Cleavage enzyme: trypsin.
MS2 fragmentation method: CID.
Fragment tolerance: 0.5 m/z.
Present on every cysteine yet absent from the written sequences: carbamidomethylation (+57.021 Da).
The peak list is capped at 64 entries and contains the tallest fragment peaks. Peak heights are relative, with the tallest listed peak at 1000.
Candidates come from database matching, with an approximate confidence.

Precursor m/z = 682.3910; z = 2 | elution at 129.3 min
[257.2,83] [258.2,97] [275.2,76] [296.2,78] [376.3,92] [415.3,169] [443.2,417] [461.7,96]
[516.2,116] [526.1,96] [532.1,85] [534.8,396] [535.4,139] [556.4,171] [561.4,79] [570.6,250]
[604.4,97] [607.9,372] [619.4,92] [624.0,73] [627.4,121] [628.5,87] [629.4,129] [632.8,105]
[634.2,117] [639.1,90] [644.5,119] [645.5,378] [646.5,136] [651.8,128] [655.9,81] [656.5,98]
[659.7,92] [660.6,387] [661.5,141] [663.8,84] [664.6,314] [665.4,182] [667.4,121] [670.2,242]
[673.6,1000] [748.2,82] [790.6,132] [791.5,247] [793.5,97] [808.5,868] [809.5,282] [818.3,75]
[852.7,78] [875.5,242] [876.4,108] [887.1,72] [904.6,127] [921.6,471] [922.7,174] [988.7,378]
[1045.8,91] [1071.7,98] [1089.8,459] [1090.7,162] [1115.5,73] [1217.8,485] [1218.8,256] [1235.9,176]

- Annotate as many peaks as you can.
  y(2)-H2O 257.2, y(2)-NH3 258.2, y(2) 275.2, b(3) 296.2, y(3) 376.3, a(4) 415.3, b(4) 443.2, y(7)++ 461.7, y(8)++ 534.8, b(5) 556.4, y(9)-H2O++ 561.4, y(9)++ 570.6, y(5) 645.5, y(5) isotope 646.5, p-H2O++ 673.6, y(6)-H2O 790.6, y(6)-NH3 791.5, y(6) 808.5, y(6) isotope 809.5, b(7) 875.5, b(7) isotope 876.4, y(7)-NH3 904.6, y(7) 921.6, y(7) isotope 922.7, b(8) 988.7, b(9)-H2O 1071.7, b(9) 1089.8, b(9) isotope 1090.7, b(10) 1217.8, b(10) isotope 1218.8, y(10)-NH3 1235.9

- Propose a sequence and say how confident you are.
  [Gln->pyro-Glu]-QLAFLYRLTQK, firm, 99%

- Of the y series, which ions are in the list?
  y2, y3, y5, y6, y7, y8 and y9.

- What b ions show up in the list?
  b3, b4, b5, b7, b8, b9 and b10.